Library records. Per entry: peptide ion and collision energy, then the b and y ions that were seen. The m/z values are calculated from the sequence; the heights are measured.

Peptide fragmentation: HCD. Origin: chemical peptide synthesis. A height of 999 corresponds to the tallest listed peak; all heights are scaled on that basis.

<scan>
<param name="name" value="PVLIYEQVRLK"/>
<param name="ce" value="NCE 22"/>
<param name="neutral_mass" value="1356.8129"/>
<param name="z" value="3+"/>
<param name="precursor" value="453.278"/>
<x>147.113 197.128 310.213 322.216 386.737 416.298 423.297 468.269 515.366 524.811 549.819 581.353 586.360 606.361 630.887 643.425 715.403 772.468 935.531</x>
<intensity>20 190 60 30 20 30 50 110 50 170 20 999 30 20 270 50 20 30 40</intensity>
<assignment>"y1" "b2" "b3" "y5^2" "y6^2" "y3" "b4" "y7^2" "y4" "y8^2" "b9^2" "y9^2" "b5" "b10^2" "y10^2" "y5" "b6" "y6" "y7"</assignment>
</scan>

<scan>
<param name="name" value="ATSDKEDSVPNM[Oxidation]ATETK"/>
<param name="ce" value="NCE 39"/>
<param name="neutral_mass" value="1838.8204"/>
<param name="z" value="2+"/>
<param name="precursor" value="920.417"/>
<x>147.113 173.092 248.160 375.151 377.203 478.251 503.246 549.288 696.323 747.316 834.348 907.419 933.416 1208.546 1337.589</x>
<intensity>351 378 999 243 243 540 135 432 108 297 243 945 513 81 108</intensity>
<assignment>"y1" "b2" "y2" "b4" "y3" "y4" "b5" "y5" "y6" "b7" "b8" "y8" "b9" "y11" "y12"</assignment>
</scan>

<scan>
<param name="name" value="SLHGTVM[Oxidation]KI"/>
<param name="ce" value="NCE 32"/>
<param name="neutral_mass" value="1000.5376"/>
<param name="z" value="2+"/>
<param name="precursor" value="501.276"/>
<x>132.102 201.123 260.197 304.178 338.182 395.204 401.218 407.232 435.729 457.760 496.251 506.301 595.320 607.348 664.370 742.355 801.429 870.450</x>
<intensity>60 70 300 90 410 190 999 120 50 60 130 40 230 60 330 270 160 30</intensity>
<assignment>"y1" "b2" "y2" "y5^2" "b3" "b4" "y7^2" "y3" "b8^2" "y8^2" "b5" "y4" "b6" "y5" "y6" "b7" "y7" "b8"</assignment>
</scan>

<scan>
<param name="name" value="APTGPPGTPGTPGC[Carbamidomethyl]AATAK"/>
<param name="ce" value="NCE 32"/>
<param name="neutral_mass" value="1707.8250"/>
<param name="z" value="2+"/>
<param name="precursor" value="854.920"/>
<x>147.113 169.097 218.150 270.145 319.198 327.166 390.235 424.219 461.272 515.753 521.272 578.293 621.302 643.314 678.324 679.341 691.840 720.351 770.875 775.377 776.394 819.401 833.415 876.424 933.446 934.463 1030.499 1031.516 1088.537 1131.546 1188.568 1248.568 1285.620 1319.605 1382.673 1390.642 1439.695 1491.690 1540.742 1562.727</x>
<intensity>100 100 130 40 160 140 80 110 60 20 20 60 40 80 20 290 999 170 20 460 100 150 50 40 60 210 889 290 20 70 90 20 360 20 110 20 50 20 90 10</intensity>
<assignment>"y1" "b2" "y2" "b3" "y3" "b4" "y4" "b5" "y5" "y11^2" "b6" "b7" "y6" "y14^2" "y7" "b8" "y15^2" "y16^2" "y17^2" "y8" "b9" "y18^2" "b10" "y9" "y10" "b11" "y11" "b12" "b13" "y12" "y13" "b14" "y14" "b15" "y15" "b16" "y16" "b17" "y17" "b18"</assignment>
</scan>

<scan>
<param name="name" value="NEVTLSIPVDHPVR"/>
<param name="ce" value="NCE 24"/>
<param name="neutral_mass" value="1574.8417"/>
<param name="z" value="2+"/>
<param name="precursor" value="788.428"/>
<x>175.119 244.093 343.161 371.240 444.209 508.299 557.293 566.827 617.351 623.326 644.325 666.885 722.394 731.407 757.409 819.447 932.531 1019.563 1132.647 1205.616 1233.695 1332.763</x>
<intensity>20 240 220 90 140 170 50 20 70 30 70 110 60 20 30 999 150 340 130 30 240 40</intensity>
<assignment>"y1" "b2" "b3" "y3" "b4" "y4" "b5" "y10^2" "y11^2" "y5" "b6" "y12^2" "y6" "y13^2" "b7" "y7" "y8" "y9" "y10" "b11" "y11" "y12"</assignment>
</scan>

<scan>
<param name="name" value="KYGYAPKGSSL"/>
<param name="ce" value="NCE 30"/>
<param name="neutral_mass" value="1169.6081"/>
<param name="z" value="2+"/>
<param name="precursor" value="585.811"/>
<x>132.102 219.134 292.166 349.187 363.187 476.748 491.282 512.250 520.264 583.287 588.335 659.372 680.340 808.435 822.436 865.457 879.457 1039.521 1042.520</x>
<intensity>200 155 289 67 44 89 44 133 133 289 999 333 67 111 111 44 777 44 600</intensity>
<assignment>"y1" "y2" "b2" "b3" "y4" "b9^2" "y5" "b4" "b10^2" "b5" "y6" "y7" "b6" "b7" "y8" "b8" "y9" "b10" "y10"</assignment>
</scan>

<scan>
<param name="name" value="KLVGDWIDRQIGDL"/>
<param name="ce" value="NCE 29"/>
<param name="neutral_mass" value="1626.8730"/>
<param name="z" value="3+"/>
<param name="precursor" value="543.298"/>
<x>132.102 242.186 247.129 304.150 341.255 350.195 398.276 417.234 513.303 542.301 606.330 662.872 691.383 699.382 701.394 748.896 812.466 816.421 927.493 929.505</x>
<intensity>480 50 180 60 70 10 20 20 110 50 320 230 150 330 70 999 20 270 20 30</intensity>
<assignment>"y1" "b2" "y2" "y3" "b3" "b6^2" "b4" "y4" "b5" "b9^2" "b10^2" "b11^2" "b12^2" "b6" "y6" "b13^2" "b7" "y7" "b8" "y8"</assignment>
</scan>

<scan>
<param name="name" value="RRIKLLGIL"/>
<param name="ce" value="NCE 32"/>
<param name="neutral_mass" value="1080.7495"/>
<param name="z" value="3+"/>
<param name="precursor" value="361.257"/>
<x>132.102 157.108 245.186 277.698 334.240 390.782 419.293 426.294 475.835 554.389 667.473 837.578</x>
<intensity>539 20 20 100 60 90 999 50 350 30 30 140</intensity>
<assignment>"y1" "b2^2" "y2" "b4^2" "b5^2" "b6^2" "b7^2" "b3" "b8^2" "b4" "b5" "b7"</assignment>
</scan>

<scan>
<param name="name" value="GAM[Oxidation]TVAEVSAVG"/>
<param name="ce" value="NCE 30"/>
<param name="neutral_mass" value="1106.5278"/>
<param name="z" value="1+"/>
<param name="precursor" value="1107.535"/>
<x>276.101 377.149 476.217 547.254 676.297 775.365 933.435</x>
<intensity>375 428 820 464 999 553 196</intensity>
<assignment>"b3" "b4" "b5" "b6" "b7" "b8" "b10"</assignment>
</scan>

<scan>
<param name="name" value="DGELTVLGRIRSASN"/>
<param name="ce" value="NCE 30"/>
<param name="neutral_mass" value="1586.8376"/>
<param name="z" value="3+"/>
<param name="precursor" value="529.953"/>
<x>133.061 173.056 302.098 415.182 430.738 487.281 536.815 587.339 643.881 708.402 728.399 736.913</x>
<intensity>90 160 270 20 70 140 260 999 979 210 40 40</intensity>
<assignment>"y1" "b2" "b3" "b4" "y8^2" "y9^2" "y10^2" "y11^2" "y12^2" "y13^2" "b14^2" "y14^2"</assignment>
</scan>

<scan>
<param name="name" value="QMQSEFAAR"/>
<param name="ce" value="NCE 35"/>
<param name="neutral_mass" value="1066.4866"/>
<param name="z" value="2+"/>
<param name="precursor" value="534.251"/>
<x>175.119 246.156 260.106 317.193 388.165 464.262 593.304 680.336 808.395 939.435</x>
<intensity>310 160 150 280 40 619 300 999 769 150</intensity>
<assignment>"y1" "y2" "b2" "y3" "b3" "y4" "y5" "y6" "y7" "y8"</assignment>
</scan>

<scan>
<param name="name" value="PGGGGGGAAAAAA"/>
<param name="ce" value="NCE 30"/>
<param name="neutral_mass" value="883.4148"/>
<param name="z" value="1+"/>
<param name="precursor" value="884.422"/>
<x>155.081 161.092 212.103 269.124 326.146 374.203 383.167 440.189 502.262 511.226 582.263 653.300 724.337 730.348 787.369 795.374</x>
<intensity>20 10 30 90 100 10 180 170 10 699 999 959 839 30 20 490</intensity>
<assignment>"b2" "y2" "b3" "b4" "b5" "y5" "b6" "b7" "y7" "b8" "b9" "b10" "b11" "y11" "y12" "b12"</assignment>
</scan>